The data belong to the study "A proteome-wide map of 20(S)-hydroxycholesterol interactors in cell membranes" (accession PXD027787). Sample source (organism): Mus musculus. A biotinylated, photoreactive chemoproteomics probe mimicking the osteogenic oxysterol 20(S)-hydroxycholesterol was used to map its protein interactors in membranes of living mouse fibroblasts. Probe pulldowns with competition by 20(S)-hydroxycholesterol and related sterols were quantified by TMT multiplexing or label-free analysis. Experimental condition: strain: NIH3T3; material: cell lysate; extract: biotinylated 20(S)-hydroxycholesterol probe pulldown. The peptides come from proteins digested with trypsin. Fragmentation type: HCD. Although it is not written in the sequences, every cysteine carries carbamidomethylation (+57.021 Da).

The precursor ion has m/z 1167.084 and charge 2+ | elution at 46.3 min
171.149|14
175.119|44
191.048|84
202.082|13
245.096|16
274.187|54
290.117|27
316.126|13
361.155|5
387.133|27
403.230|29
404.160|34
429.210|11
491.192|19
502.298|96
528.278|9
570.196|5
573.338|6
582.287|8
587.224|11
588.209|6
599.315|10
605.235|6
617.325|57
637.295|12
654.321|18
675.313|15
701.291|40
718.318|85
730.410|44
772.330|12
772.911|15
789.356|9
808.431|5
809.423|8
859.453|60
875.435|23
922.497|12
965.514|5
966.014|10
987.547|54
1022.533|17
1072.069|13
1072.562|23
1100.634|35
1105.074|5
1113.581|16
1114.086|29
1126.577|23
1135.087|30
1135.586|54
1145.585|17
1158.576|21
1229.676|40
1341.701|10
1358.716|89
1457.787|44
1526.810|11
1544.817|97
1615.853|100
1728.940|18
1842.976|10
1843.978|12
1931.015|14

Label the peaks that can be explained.
y1 +R (175.12), y2 +V (274.19), y3 +E (403.23), y4 +V (502.30), y5 +D (617.33), y6 +I (730.41), y7 +E (859.45), y8 +K (987.55), y9 +L (1100.63), y10 +E (1229.68), y11 +E (1358.72), y12 +V (1457.79), y13 +S (1544.82), y13++ (772.91), y14 +A (1615.85), y14++ (808.43), y15 +L (1728.94), y16 +N (1842.98), y17++ +S (965.51), y18++ +N (1022.53), y19++ +V (1072.07), b1 +[Carbamyl]-M[Oxidation] (191.05), b2 +V (290.12), b3 +N (404.16), b4 +S (491.19), b5 +N (605.24), b6 +L (718.32), b7 +A (789.36), y5-H2O (599.32), y11-NH3 (1341.70), y13-H2O (1526.81), b3-NH3 (387.13), b5-H2O (587.22), b5-NH3 (588.21), b6-CH4SO (654.32), b6-NH3 (701.29), b7-NH3 (772.33), precursor-CH4SO++ (1135.09), precursor-NH3++ (1158.58), internal-NS (202.08), internal-NSN (316.13), internal-NSNL (429.21), y17++ 13C (966.01), y19++ 13C (1072.56), precursor-CH4SO++ 13C (1135.59), y16 13C (1843.98)

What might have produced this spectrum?
#1 [Carbamyl]-M[Oxidation]VNSNLASVEELKEIDVEVR (90%)

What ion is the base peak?
m/z 1615.853 is due to y14, that is, the last 14 residues (ASVEELKEIDVEVR), charge 1+.